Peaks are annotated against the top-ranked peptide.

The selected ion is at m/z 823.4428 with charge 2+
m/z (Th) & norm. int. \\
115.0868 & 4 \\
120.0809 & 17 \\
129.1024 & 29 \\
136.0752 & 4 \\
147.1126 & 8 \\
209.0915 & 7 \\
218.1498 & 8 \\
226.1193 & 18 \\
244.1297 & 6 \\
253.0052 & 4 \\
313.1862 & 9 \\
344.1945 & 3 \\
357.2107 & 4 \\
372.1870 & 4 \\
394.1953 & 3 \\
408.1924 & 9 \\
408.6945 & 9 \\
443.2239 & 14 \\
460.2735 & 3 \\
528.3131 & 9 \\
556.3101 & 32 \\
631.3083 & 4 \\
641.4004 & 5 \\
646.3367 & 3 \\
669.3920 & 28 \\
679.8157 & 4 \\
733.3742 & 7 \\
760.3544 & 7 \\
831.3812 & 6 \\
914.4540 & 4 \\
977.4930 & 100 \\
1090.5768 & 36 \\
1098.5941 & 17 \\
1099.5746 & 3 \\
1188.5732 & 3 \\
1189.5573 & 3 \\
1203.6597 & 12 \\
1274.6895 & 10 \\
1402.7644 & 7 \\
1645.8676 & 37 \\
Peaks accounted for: 147.11 y(1), 218.15 y(2), 460.27 y(4), 646.34 y(6), 733.37 y(7), 977.49 y(9), 1090.58 y(10), 1203.66 y(11), 1274.69 y(12), 1402.76 y(14), 244.13 b(2), 372.19 b(4), 443.22 b(5), 556.31 b(6), 669.39 b(7), 129.10 y(1)-18, 226.12 b(2)-18, 344.19 a(4), 528.31 a(6), 641.40 a(7), 1645.87 precursor, 313.19 int(GAAI), 631.31 int(PFSGEL), 120.08 immonium F
Peptide call: DKGAAIIPFSGELEAK
Confidence: secure
PTMs: none
Monoisotopic mass: 1644.8723 Da
Cleavages seen: 10 of 15
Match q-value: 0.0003
From protein: Obg-like ATPase 1 (NEMVEDRAFT_v1g164749, A7S018)
Species: Nematostella vectensis
Observed mass: 1644.871 Da

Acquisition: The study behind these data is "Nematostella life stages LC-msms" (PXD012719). The biological material was derived from Nematostella vectensis. The protease here was trypsin. Source instrument: Q Exactive. Note that fragments of known charge are reported as if singly charged.